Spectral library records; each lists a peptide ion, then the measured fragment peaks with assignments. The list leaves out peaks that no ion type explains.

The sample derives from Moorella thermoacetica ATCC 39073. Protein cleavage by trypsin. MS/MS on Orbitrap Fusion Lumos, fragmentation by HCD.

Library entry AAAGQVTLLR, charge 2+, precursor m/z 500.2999
mz: 143.082; i: 374; ann: b2
mz: 158.093; i: 159; ann: y1-NH3
mz: 175.119; i: 999; ann: y1
mz: 214.119; i: 112; ann: b3
mz: 288.204; i: 112; ann: y2
mz: 356.232; i: 89; ann: y6-H2O++
mz: 401.288; i: 87; ann: y3
mz: 502.336; i: 626; ann: y4
mz: 601.403; i: 719; ann: y5
mz: 712.441; i: 96; ann: y6-NH3
mz: 729.464; i: 237; ann: y6
mz: 786.484; i: 789; ann: y7
mz: 857.523; i: 725; ann: y8
Confidence: 99%

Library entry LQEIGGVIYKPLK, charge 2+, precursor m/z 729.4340
mz: 129.103; i: 310; ann: y1-H2O
mz: 130.087; i: 79; ann: y1-NH3
mz: 136.076; i: 158; ann: Imm-Y
mz: 147.113; i: 169; ann: y1
mz: 183.150; i: 88; ann: int. PL-CO
mz: 211.144; i: 95; ann: int. PL
mz: 214.119; i: 93; ann: int. GGV
mz: 215.139; i: 150; ann: int. EI-CO
mz: 225.123; i: 290; ann: b2-NH3
mz: 242.150; i: 999; ann: b2
mz: 243.135; i: 86; ann: int. EI
mz: 258.108; i: 228; ann: int. QE
mz: 270.181; i: 80; ann: int. GVI
mz: 292.166; i: 350; ann: int. YK
mz: 327.203; i: 275; ann: int. IGGV
mz: 354.166; i: 134; ann: b3-NH3
mz: 357.250; i: 598; ann: y3
mz: 371.192; i: 737; ann: b3
mz: 485.345; i: 250; ann: y4
mz: 648.409; i: 227; ann: y5
mz: 664.385; i: 84; ann: y12-NH3++
mz: 761.493; i: 225; ann: y6
mz: 900.563; i: 102; ann: y8-NH3
mz: 917.588; i: 160; ann: y8
mz: 974.605; i: 810; ann: y9
mz: 1087.691; i: 398; ann: y10
mz: 1198.721; i: 81; ann: y11-H2O
mz: 1216.732; i: 572; ann: y11
Confidence: 90%